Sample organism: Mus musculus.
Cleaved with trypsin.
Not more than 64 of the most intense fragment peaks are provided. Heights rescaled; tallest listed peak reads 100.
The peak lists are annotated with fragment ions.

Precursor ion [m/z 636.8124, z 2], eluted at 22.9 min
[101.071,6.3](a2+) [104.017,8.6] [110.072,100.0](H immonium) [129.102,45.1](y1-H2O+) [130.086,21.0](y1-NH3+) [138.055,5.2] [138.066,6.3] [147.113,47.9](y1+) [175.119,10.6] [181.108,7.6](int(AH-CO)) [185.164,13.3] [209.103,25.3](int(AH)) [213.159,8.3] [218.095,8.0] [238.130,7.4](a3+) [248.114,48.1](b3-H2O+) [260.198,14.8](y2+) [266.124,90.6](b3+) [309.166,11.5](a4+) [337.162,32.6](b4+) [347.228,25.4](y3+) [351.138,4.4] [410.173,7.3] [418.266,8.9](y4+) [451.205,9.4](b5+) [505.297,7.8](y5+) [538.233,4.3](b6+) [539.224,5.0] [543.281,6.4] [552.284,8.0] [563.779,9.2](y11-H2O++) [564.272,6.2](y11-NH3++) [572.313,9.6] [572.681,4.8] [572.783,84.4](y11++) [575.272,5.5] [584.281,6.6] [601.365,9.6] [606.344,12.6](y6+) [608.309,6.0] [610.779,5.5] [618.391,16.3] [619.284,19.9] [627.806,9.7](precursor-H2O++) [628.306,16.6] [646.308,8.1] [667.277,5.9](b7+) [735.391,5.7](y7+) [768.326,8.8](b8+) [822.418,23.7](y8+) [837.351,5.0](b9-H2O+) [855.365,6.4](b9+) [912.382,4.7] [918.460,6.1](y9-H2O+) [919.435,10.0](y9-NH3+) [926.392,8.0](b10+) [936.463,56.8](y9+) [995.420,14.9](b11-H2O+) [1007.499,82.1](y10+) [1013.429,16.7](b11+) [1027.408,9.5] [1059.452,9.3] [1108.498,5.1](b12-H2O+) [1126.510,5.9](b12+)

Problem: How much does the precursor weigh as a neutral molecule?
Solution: 1271.610 Da, where the mass equals 2 times (m/z − 1.00728).

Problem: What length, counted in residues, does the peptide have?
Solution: Its length is 13 residues.

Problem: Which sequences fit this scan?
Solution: GAHANSETSASLK (confidence 0.99)

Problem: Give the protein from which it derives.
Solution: Solute carrier family 23 member 1 (Slc23a1, Q9Z2J0), residues 537 to 549.

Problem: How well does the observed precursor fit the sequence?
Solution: The computed m/z is 636.8126; the error is therefore -0.3 ppm.

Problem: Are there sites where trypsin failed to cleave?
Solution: None present.